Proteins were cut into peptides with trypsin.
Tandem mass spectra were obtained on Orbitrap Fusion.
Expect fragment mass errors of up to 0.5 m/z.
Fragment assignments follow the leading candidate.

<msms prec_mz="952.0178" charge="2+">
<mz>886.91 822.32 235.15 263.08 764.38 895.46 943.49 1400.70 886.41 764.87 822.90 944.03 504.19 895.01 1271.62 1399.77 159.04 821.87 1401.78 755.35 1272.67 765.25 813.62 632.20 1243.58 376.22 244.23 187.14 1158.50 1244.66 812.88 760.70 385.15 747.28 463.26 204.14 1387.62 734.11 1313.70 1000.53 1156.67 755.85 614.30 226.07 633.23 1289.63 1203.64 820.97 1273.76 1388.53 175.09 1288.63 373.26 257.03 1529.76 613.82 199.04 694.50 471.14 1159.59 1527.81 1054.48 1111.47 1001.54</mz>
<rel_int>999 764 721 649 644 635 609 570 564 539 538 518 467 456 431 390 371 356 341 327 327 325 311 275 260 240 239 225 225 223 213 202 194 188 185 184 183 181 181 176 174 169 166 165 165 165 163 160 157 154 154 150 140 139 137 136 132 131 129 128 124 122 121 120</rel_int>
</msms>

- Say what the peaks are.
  {"504.19": "y4", "632.20": "y5", "1000.53": "y9", "1156.67": "y10", "820.97": "y15(2+)", "263.08": "b2", "463.26": "b4", "747.28": "b7", "1158.50": "b11", "1271.62": "b12", "1399.77": "b13", "821.87": "b15(2+)", "614.30": "y5-H2O", "235.15": "a2", "376.22": "y3 or b3", "764.38": "y14(2+) or b14(2+)", "1527.81": "y14 or b14", "1001.54": "y9+i", "1159.59": "b11+i", "1272.67": "b12+i"}

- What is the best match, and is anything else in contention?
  {"DFLSQGVRPSALKKDEL": "very strong"}

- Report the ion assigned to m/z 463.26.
  It is b4 at m/z 463.26: the first 4 residues (DFLS), charge 1+.

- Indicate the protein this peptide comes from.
  Beta-glucosidase 23 (BGLU23, Q9SR37), residues 508 to 524 (shared; other genes: 1).

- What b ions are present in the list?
  b2, b4, b7, b11, b12, b13 and b15.